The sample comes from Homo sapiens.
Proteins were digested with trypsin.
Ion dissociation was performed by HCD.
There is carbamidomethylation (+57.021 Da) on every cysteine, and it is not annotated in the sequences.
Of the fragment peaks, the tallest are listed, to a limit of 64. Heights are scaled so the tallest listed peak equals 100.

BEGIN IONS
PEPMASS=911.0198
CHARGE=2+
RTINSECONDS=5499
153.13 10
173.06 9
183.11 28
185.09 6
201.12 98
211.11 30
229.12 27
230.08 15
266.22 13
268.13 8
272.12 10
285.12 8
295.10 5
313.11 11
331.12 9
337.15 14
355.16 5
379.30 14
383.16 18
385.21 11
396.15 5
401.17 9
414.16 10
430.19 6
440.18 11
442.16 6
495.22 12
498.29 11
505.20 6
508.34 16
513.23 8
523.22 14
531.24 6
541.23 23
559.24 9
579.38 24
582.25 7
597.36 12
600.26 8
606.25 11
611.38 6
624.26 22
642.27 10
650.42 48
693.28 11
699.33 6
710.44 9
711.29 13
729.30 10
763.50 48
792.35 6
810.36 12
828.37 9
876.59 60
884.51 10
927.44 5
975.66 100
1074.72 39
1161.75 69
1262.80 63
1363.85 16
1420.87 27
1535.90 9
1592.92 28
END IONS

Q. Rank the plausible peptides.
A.
#1 EVGDGTTSVVIIAAELLK[Label:13C(6)], 99%

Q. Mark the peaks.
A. 153.13: y1 | 173.06: internal-GD | 201.12: a2 | 211.11: b2-H2O | 229.12: b2 | 230.08: internal-GDG | 266.22: y2 | 268.13: b3-H2O | 272.12: internal-VGD | 331.12: internal-GDGT | 379.30: y3 | 383.16: b4-H2O | 385.21: internal-IAAE | 401.17: b4 | 440.18: b5-H2O | 508.34: y4 | 531.24: a6 | 541.23: b6-H2O | 559.24: b6 | 579.38: y5 | 642.27: b7-H2O | 650.42: y6 | 729.30: b8-H2O | 763.50: y7 | 828.37: b9-H2O | 876.59: y8 | 927.44: b10-H2O | 975.66: y9 | 1074.72: y10 | 1161.75: y11 | 1262.80: y12 | 1363.85: y13 | 1420.87: y14 | 1535.90: y15 | 1592.92: y16

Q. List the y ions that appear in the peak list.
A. y1, y2, y3, y4, y5, y6, y7, y8, y9, y10, y11, y12, y13, y14, y15 and y16.

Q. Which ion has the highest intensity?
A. At m/z 975.66: y9, corresponding to the last 9 residues (VIIAAELLK), charge 1+.

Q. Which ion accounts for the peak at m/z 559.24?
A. Identity of m/z 559.24: b6 - the first 6 residues (EVGDGT), charge 1+.